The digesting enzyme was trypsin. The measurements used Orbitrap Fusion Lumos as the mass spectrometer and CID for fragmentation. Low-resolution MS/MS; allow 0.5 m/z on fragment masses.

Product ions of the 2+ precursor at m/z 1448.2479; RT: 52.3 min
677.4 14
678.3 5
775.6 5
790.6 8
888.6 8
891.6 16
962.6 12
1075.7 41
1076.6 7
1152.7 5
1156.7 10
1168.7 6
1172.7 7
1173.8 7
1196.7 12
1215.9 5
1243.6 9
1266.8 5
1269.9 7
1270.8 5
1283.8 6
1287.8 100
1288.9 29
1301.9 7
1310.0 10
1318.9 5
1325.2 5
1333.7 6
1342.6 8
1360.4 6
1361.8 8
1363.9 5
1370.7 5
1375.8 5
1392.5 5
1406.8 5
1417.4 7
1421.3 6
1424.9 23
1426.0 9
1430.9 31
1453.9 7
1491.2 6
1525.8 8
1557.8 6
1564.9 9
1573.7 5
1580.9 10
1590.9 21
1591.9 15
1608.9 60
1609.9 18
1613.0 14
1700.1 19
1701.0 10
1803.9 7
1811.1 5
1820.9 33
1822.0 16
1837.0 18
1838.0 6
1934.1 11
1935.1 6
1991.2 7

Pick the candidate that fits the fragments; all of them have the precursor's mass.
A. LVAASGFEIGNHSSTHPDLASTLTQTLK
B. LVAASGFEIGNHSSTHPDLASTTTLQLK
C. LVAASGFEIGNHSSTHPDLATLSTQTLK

It's C: LVAASGFEIGNHSSTHPDLATLSTQTLK.

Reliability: 99%
Fragment matches: 677.4 = y_6, 790.6 = y_7, 891.6 = y_8, 962.6 = y_9, 1075.7 = y_10, 1287.8 = y_12, 1424.9 = y_13, 1525.8 = y_14, 1613.0 = y_15, 1700.1 = y_16, 1837.0 = y_17, 775.6 = b_8, 888.6 = b_9, 1196.7 = b_12, 1283.8 = b_13, 1370.7 = b_14, 1608.9 = b_16, 1820.9 = b_18, 1934.1 = b_19, 1172.7 = y_11-H2O, 1173.8 = y_11-NH3, 1269.9 = y_12-H2O, 1406.8 = y_13-H2O, 1991.2 = y_19-NH3, 1266.8 = b_13-NH3, 1453.9 = b_15-H2O, 1590.9 = b_16-H2O, 1803.9 = b_18-NH3, 1168.7 = a_12, 678.3 = y_6 M+1, 1076.6 = y_10 M+1, 1288.9 = y_12 M+1, 1426.0 = y_13 M+1, 1591.9 = b_16-H2O M+1, 1609.9 = b_16 M+1, 1701.0 = y_16 M+1, 1822.0 = b_18 M+1, 1838.0 = y_17 M+1, 1935.1 = b_19 M+1